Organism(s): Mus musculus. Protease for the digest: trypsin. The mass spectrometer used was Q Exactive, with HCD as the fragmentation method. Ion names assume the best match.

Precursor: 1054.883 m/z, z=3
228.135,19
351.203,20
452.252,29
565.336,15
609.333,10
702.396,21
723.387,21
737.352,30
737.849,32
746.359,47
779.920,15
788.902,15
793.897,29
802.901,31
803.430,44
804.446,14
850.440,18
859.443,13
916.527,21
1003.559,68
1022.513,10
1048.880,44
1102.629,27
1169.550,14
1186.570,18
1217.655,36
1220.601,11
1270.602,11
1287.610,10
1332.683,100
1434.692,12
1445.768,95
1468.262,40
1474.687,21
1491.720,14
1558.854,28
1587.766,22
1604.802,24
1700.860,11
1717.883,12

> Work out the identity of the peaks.
y3+ +FGK 351.203
y4+ +T 452.252
y5+ +L 565.336
y6+ +H 702.396
y8+ +LT 916.527
y9+ +S 1003.559
y10+ +V 1102.629
y11+ +D 1217.655
y11++ 609.333
y12+ +D 1332.683
y13+ +L 1445.768
y13++ 723.387
y14+ +I 1558.854
y27++ 1468.262
b2+ +QV 228.135
b11+ 1186.570
b12+ +T 1287.610
b13+ +F 1434.692
b14+ +G 1491.720
b14++ 746.359
b15+ +L 1604.802
b15++ 802.901
b16+ +I 1717.883
b16++ 859.443
b11-NH3+ 1169.550
b12-NH3+ 1270.602
b14-NH3+ 1474.687
b14-H2O++ 737.352
b14-NH3++ 737.849
b15-NH3+ 1587.766
b15-H2O++ 793.897
b16-NH3+ 1700.860
b16-H2O++ 850.440
prec-H2O+++ 1048.880

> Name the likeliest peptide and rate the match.
QVSDDLTERAATFGLILDDVSLTHLTFGK (99%)